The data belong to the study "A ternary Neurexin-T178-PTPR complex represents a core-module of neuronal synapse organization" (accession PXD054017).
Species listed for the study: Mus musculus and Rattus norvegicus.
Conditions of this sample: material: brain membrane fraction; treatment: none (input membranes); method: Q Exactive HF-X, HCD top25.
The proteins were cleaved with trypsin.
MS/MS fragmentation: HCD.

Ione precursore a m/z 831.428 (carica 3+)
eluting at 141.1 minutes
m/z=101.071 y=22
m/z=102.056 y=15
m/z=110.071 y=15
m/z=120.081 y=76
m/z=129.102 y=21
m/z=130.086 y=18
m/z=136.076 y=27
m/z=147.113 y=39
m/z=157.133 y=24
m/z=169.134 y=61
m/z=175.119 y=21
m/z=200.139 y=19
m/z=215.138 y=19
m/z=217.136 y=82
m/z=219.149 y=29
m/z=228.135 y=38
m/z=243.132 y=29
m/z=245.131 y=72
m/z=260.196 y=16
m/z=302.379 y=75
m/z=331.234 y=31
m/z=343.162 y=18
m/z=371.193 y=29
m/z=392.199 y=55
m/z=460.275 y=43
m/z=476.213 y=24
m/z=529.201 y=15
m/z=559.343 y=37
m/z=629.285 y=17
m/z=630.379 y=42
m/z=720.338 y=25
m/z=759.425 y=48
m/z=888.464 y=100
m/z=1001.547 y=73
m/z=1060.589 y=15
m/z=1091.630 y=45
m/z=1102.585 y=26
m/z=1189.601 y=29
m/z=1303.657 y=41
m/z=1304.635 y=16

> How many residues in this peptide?
The peptide is 22 residues long.

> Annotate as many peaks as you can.
- y_1, 147.113
- y_2, 260.196
- y_3, 331.234
- y_4, 460.275
- y_5, 559.343
- y_6, 630.379
- y_7, 759.425
- y_8, 888.464
- y_9, 1001.547
- y_10, 1102.585
- b_2, 245.131
- b_3, 392.199
- b_6, 720.338
- b_10, 1189.601
- y_1-H2O, 129.102
- y_1-NH3, 130.086
- a_2, 217.136
- internal IN-CO, 200.139
- internal TL, 215.138
- internal IN, 228.135
- internal LE, 243.132
- internal NDI, 343.162
- internal AVEA, 371.193
- internal FVND, 476.213
- imm. E, 102.056
- imm. F, 120.081

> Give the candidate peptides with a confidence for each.
- LMFVNDINLENSTLEEAVEALK (confidence 99%)

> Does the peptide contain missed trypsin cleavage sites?
Missed cleavages: none.

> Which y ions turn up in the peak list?
y1, y2, y3, y4, y5, y6, y7, y8, y9 and y10.